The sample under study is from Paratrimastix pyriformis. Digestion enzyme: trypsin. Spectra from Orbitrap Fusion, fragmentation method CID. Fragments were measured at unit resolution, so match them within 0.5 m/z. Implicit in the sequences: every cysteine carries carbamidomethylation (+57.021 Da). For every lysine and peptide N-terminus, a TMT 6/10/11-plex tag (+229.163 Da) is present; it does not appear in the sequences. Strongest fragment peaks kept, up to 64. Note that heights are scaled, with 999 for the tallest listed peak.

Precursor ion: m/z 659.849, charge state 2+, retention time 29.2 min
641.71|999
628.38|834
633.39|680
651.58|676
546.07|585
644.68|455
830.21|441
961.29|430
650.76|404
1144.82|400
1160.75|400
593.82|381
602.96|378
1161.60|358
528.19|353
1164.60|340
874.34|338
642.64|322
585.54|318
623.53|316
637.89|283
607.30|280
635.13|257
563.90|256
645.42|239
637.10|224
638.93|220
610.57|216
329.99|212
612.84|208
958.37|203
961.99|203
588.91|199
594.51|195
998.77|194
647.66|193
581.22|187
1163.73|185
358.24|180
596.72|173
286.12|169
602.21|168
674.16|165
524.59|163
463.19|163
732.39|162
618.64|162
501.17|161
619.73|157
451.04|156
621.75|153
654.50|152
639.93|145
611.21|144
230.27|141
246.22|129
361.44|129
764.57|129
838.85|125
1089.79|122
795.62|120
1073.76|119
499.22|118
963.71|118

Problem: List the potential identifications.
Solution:
  QSTQGVQGER (confidence 0.98)

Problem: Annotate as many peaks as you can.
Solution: 329.99 is a1 | 358.24 is b1 | 528.19 is b3-H2O | 546.07 is b3 | 645.42 is y6 | 650.76 is precursor-H2O++ | 651.58 is precursor-NH3++ | 674.16 is b4 | 830.21 is b6 | 874.34 is y8 | 958.37 is b7 | 961.29 is y9

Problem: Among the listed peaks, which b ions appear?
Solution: b1, b3, b4, b6 and b7.